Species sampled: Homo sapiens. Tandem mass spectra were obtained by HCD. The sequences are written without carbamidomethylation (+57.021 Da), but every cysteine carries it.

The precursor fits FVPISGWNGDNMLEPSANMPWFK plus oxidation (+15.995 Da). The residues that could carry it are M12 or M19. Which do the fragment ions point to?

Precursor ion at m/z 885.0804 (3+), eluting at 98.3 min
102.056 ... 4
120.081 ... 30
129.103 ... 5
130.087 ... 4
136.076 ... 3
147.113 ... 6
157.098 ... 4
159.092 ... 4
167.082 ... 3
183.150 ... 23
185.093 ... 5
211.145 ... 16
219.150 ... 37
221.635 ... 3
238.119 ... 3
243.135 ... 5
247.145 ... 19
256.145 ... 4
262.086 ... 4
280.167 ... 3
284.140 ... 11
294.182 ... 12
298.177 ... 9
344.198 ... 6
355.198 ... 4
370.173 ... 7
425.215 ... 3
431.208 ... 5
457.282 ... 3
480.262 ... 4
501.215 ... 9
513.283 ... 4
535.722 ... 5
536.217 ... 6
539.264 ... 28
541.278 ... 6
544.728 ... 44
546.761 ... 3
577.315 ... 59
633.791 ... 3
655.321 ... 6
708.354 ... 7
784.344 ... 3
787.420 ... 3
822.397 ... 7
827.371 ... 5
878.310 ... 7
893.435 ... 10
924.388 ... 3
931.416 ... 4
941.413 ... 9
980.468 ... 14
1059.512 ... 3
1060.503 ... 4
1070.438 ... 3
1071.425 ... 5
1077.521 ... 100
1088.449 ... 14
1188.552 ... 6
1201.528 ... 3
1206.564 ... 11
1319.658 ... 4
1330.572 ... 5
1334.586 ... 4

Compatible with y9^2+ at 539.264, y8 at 980.468 and y9 at 1077.521: M12. Not compatible: M19. The site is M12, and the peptide is written FVPISGWNGDNM[+15.9949]LEPSANMPWFK.

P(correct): 0.99
Explained peaks: immonium E 102.056, immonium F 120.081, y1-18 129.103, y1-17 130.087, y1 147.113, PS-28 internal 157.098, immonium W 159.092, PS-18 internal 167.082, PI-28 internal 183.150, PS internal 185.093, PI internal 211.145, a2 219.150, LE internal 243.135, b2 247.145, PW-28 internal 256.145, NM[+15.9949] internal 262.086, PIS-18 internal 280.167, PW internal 284.140, y2 294.182, PIS internal 298.177, b3 344.198, PISG internal 355.198, PSAN internal 370.173, PWF internal 431.208, b4 457.282, y3 480.262, PSANM internal 501.215, y9^2+ 539.264, PISGW internal 541.278, y4 577.315, PISGWN internal 655.321, y5 708.354, b7 787.420, y6 822.397, y7 893.435, y8 980.468, y9-18 1059.512, y9-17 1060.503, y9 1077.521, y10-18 1188.552, y10 1206.564, y11 1319.658, b12 1334.586